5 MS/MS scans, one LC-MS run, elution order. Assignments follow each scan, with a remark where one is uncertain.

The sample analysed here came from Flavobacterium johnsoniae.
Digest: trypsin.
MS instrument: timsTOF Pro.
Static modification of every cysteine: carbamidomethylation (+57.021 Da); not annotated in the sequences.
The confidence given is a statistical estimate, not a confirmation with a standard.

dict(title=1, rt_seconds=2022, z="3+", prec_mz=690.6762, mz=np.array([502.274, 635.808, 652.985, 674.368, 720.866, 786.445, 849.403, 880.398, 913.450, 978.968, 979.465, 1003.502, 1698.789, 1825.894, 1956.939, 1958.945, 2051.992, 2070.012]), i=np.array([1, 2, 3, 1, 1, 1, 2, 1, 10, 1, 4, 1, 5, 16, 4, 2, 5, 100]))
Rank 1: IMKEEGIHEGCIEQIQR
Match confidence: 90%
Peak annotations:
  2070.012 precursor
  1825.894 y15
  913.450 y15^2
  1956.939 y16
  652.985 y16^3
  849.403 y14^2
  978.968 y16^2
  1003.502 y8
  786.445 y6
  502.274 b4

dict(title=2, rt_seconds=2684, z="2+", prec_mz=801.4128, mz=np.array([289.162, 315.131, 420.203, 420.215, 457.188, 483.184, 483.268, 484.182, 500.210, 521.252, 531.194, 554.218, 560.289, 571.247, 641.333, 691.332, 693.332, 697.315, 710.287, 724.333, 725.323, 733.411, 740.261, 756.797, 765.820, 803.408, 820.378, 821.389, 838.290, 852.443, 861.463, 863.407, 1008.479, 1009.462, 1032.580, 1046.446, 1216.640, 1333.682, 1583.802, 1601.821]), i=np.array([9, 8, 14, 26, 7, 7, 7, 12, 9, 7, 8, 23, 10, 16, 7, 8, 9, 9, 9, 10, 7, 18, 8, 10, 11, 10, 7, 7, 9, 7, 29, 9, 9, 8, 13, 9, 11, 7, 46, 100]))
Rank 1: QAADNAGIQIVTGDTK
Match confidence: 90%
Peak annotations:
  861.463 y8
  554.218 b6-NH3
  733.411 y7
  571.247 b6
  420.203 y4
  1216.640 y12
  724.333 b8-NH3
  500.210 b5
  521.252 y5
  483.184 b5-NH3

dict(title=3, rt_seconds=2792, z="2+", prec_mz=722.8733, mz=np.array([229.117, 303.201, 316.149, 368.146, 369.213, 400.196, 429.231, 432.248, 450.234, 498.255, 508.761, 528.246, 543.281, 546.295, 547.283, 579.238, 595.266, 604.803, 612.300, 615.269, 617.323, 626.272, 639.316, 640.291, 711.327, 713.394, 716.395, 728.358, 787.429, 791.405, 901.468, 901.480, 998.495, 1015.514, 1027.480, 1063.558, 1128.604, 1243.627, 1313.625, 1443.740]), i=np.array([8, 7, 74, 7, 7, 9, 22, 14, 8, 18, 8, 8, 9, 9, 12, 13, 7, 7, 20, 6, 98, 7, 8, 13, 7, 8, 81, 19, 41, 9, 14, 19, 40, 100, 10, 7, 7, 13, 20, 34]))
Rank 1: SLDINNAVANEGVK picked at isotope +1
Match confidence: 90%
Peak annotations:
  1015.514 y10
  617.323 y6
  716.395 y7
  316.149 b3
  787.429 y8
  998.495 y10-NH3
  1443.740 precursor
  429.231 b4
  728.358 b7
  432.248 y4
  901.468 y9
  1243.627 y12
  640.291 b6-NH3
  546.295 y5
  543.281 b5
  639.316 b6-H2O
  229.117 int(LD)
  1128.604 y11
  711.327 b7-NH3
  303.201 y3

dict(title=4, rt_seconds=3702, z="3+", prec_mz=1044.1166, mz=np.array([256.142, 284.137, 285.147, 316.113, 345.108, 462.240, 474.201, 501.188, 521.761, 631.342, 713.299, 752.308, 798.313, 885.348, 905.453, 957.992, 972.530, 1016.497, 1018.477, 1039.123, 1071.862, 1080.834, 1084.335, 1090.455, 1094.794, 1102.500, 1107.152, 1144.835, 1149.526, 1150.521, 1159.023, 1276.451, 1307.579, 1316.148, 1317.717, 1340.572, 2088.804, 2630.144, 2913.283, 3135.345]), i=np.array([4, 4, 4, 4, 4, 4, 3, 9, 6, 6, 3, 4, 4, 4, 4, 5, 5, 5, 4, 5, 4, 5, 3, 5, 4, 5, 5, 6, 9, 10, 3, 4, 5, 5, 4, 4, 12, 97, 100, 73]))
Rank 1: GCPWPDTDGDGILDKDDACPNEAGLAENK
Match confidence: 60%
Peak annotations:
  2913.283 y27
  2630.144 y25
  2088.804 b19
  1150.521 y22-NH3^2
  501.188 b4
  631.342 y6
  521.761 y10^2
  256.142 int(PW-CO)
  752.308 y14^2
  284.137 int(PW)
  1159.023 y22^2

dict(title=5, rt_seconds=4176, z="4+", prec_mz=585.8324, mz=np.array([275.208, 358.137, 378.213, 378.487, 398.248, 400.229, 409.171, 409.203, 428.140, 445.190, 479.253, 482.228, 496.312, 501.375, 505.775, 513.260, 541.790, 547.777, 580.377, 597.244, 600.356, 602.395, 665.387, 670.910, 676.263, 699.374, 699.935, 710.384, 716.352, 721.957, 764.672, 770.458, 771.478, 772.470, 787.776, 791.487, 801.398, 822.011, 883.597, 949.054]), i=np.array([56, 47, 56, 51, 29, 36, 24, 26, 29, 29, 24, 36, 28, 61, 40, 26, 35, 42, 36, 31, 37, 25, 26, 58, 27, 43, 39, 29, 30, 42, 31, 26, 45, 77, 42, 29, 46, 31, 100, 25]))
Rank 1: TDDLKEVIVSNENPALTIIKK
Match confidence: 90%
Peak annotations:
  883.597 y8
  501.375 y4
  275.208 y2
  358.137 int(NEN)
  801.398 b7
  541.790 b10-H2O^2
  445.190 b4
  496.312 int(PALTI)
  770.458 y14^2